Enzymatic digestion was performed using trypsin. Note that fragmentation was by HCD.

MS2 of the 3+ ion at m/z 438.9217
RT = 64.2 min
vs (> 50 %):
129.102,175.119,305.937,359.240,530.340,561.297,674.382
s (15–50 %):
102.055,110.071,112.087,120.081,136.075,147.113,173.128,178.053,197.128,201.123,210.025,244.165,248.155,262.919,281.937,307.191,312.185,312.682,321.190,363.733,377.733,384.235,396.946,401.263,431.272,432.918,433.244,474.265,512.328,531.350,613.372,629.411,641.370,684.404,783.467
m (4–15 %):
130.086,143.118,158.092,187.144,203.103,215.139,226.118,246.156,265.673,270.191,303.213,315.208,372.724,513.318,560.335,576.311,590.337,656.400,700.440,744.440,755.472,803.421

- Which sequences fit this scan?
  RINKELSDLAR
ID confidence: confident

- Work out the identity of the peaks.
  102.055 -> imm(E); 112.087 -> imm(R-NH3); 158.092 -> y1-NH3; 175.119 -> y1; 246.156 -> y2; 248.155 -> b4-NH3++; 270.191 -> b2; 312.185 -> b5-H2O++; 312.682 -> b5-NH3++; 321.190 -> b5++; 359.240 -> y3; 377.733 -> b6++; 384.235 -> b3; 432.918 -> precursor-H2O+++; 433.244 -> precursor-NH3+++; 474.265 -> y4; 512.328 -> b4; 561.297 -> y5; 641.370 -> b5; 674.382 -> y6; 803.421 -> y7

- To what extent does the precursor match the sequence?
  The calculated m/z is 438.9211, so the error is +1.3 ppm.